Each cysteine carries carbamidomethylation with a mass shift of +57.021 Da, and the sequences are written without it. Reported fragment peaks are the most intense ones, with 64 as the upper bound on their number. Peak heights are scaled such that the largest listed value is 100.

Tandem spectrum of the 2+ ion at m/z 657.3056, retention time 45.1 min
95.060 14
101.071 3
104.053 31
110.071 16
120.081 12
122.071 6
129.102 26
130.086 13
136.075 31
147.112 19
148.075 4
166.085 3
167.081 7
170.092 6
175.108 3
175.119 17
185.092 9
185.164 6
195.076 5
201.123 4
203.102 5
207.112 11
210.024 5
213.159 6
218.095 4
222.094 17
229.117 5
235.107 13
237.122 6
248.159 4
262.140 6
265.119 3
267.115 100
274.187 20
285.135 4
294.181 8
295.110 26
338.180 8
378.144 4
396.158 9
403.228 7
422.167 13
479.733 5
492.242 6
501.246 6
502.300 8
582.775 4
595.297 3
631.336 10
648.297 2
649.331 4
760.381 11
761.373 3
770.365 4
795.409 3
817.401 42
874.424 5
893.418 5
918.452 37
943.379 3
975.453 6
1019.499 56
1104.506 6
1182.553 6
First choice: MYTTGEEVEVR
Confidence: 0.99
Calculated mass: 1312.5969 Da
Precursor error: -0.2 ppm
Precursor neutral mass: 1312.597 Da
Interpreted peaks: 104.053 imm. M, 136.075 imm. Y, 175.108 int. TT-CO, 175.119 y1+, 185.092 int. TT-H2O, 201.123 int. EV-CO, 203.102 int. TT, 229.117 int. EV, 237.122 int. YT-CO, 265.119 int. YT, 267.115 a2+, 274.187 y2+, 295.110 b2+, 378.144 b3-H2O+, 396.158 b3+, 403.228 y3+, 501.246 y9-H2O++, 502.300 y4+, 582.775 y10-H2O++, 631.336 y5+, 648.297 precursor-H2O++, 760.381 y6+, 817.401 y7+, 918.452 y8+, 1019.499 y9+, 1182.553 y10+

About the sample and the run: The sample was prepared from Homo sapiens. Sample details: strain: K562; treatment: none (nuclear proteome); extract: nuclear extract, FASP digest; method: label-free, SAX fractionation; fraction: SAX pH 6. Fragment ions were generated by HCD.